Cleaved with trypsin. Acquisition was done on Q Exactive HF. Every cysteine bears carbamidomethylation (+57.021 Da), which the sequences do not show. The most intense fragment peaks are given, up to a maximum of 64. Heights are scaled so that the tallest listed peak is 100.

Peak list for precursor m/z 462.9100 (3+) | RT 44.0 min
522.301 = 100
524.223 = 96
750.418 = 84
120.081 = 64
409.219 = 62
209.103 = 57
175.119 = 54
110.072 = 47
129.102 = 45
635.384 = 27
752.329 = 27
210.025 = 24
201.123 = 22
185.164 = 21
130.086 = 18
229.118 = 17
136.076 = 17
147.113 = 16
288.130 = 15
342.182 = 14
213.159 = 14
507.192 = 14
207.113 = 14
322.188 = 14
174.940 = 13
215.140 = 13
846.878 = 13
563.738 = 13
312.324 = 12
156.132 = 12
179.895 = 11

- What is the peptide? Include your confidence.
  AHSNNIDIISFR
ID confidence: very strong

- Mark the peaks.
  110.07,H immonium
120.08,F immonium
175.12,y1
201.12,int(IS)
209.10,b2
229.12,int(ID)
322.19,y2
409.22,y3
507.19,b5-NH3
522.30,y4
524.22,b5
635.38,y5
750.42,y6
752.33,b7

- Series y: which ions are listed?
  y1, y2, y3, y4, y5 and y6.

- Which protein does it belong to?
  Alanine--glyoxylate aminotransferase 2, mitochondrial (AGXT2, Q9BYV1), residues 183 to 194.

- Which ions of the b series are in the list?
  b2, b5 and b7.